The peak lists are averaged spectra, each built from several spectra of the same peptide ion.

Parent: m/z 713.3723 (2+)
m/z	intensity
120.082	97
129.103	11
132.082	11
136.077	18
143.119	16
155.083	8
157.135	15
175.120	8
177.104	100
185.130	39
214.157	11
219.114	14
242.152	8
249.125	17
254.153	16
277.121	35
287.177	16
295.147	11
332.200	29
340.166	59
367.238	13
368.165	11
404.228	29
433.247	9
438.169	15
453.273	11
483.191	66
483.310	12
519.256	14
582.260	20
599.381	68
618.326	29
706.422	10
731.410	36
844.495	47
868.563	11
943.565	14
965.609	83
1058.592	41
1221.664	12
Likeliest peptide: [Carbamidomethyl]-FYDVLLVDTAGR
Match confidence: 99%
Could also be: none
Mods: carbamidomethylation on the N-terminus
Formula: C65H100N16O20
Monoisotopic mass: 1424.7300 Da
Intensity explained: 55%
Bonds covered: 9 of 11
From protein: Signal recognition particle protein (ffh, P0AGD7)
Protein positions: 183-194
Order not shown by the fragments: T9-G11
Labelled peaks:
- 177.104: a1+
- 120.082: imm F
- 483.191: b3+
- 340.166: a2+
- 844.495: y8+
- 1058.592: y10+
- 731.410: y7+
- 618.326: y6+
- 404.228: y4+
- 582.260: b4+
- 136.077: imm Y
- 943.565: y9+
- 519.256: y5+
- 1221.664: y11+
- 368.165: b2+
- 175.120: y1+

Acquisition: Sample: Escherichia coli. Fragmentation type: HCD.